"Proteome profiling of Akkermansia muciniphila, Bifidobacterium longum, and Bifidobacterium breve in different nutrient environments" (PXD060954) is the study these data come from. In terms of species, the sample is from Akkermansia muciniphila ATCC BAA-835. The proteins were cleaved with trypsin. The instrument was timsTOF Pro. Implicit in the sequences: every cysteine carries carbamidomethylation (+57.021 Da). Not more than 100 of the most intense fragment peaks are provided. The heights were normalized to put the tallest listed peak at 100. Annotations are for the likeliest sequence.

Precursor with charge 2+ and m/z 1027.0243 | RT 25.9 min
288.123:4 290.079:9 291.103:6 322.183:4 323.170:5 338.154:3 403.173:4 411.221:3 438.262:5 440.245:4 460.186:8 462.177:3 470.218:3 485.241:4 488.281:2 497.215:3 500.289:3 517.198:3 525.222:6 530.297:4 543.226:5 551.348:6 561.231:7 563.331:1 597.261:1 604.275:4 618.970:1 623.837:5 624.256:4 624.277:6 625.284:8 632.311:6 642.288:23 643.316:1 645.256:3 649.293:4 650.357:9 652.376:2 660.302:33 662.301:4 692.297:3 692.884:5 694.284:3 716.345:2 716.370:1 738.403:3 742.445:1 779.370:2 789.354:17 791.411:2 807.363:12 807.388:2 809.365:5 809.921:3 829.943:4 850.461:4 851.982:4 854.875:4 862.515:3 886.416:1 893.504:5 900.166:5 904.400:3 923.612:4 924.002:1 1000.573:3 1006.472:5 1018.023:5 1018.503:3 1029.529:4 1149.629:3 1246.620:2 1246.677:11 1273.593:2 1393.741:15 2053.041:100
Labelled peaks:
  322.183 y2+ +FR
  563.331 y5+ +AAV
  650.357 y6+ +S
  862.515 y8+ +VL
  1149.629 y11+ +GET
  1246.677 y12+ +P
  623.837 y12++
  1393.741 y13+ +F
  290.079 b2+ +EC
  460.186 b4+ +IG
  561.231 b5+ +T
  660.302 b6+ +V
  807.363 b7+ +F
  738.403 y14-NH3++
  543.226 b5-H2O+
  642.288 b6-H2O+
  789.354 b7-H2O+
  886.416 b8-H2O+
  779.370 a7+
  1018.023 precursor-H2O++
  1018.503 precursor-NH3++
  2053.041 precursor+
Best hit: ECIGTVFPGETVLSAAVFR
Conf.: 0.99
Modified residues: only the fixed ones
Molecular formula: C92H145N23O28S
Precursor error: -0.5 ppm
Explained intensity: 59%
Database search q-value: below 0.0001
From protein: Polyphosphate kinase (ppk, B2UQN5)
Position in protein: 202-220
Taxon: Akkermansia muciniphila
Observed mass: 2052.034 Da